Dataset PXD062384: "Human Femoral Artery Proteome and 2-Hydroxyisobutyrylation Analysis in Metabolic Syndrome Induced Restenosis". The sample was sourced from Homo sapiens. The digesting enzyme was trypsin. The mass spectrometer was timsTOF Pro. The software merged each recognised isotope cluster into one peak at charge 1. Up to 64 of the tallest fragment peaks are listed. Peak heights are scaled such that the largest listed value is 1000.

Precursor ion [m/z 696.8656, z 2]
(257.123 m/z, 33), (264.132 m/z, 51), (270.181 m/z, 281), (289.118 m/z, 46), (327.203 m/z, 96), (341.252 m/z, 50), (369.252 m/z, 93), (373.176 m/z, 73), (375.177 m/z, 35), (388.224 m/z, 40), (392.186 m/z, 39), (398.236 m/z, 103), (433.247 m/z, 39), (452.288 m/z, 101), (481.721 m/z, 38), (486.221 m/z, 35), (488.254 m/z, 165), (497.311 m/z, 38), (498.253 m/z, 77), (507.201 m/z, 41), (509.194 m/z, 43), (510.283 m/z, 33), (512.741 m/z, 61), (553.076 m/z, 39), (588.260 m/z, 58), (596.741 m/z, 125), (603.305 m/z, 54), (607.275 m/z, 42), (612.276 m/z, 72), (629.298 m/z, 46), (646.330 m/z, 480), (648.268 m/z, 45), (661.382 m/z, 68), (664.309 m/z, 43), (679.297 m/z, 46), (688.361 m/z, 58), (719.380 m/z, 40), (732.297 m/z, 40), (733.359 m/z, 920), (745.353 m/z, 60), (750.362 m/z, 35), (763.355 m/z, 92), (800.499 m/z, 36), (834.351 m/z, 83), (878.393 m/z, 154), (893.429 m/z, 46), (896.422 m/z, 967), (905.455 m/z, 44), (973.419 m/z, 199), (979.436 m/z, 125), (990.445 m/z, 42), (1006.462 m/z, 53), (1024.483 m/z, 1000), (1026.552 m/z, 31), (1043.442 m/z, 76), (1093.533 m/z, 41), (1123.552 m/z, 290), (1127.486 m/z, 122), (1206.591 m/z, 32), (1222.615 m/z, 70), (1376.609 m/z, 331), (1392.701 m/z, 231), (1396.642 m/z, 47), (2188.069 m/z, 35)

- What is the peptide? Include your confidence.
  {"VAVVQYSGTGQQR": "very high, 99%"}

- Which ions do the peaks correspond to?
  y4 = 488.254 | y6 = 646.330 | y7 = 733.359 | y8 = 896.422 | y9 = 1024.483 | y9^2 = 512.741 | y10 = 1123.552 | y11 = 1222.615 | b3 = 270.181 | b4 = 369.252 | b5 = 497.311 | b9 = 905.455 | y6-NH3 = 629.298 | y9-H2O = 1006.462 | y11-NH3^2 = 603.305 | a4 = 341.252 | precursor-NH3^2 = 688.361 | internal QQ = 257.123 | internal VVQ = 327.203 | internal AVVQ = 398.236

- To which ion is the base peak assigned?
  The peak at m/z 1024.483 is y9: the last 9 residues (QYSGTGQQR), charge 1+.

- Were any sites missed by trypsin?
  Missed cleavages: none.

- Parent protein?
  Collagen alpha-1(VI) chain (COL6A1, P12109), residues 873 to 885.

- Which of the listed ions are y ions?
  y4, y6, y7, y8, y9, y10 and y11.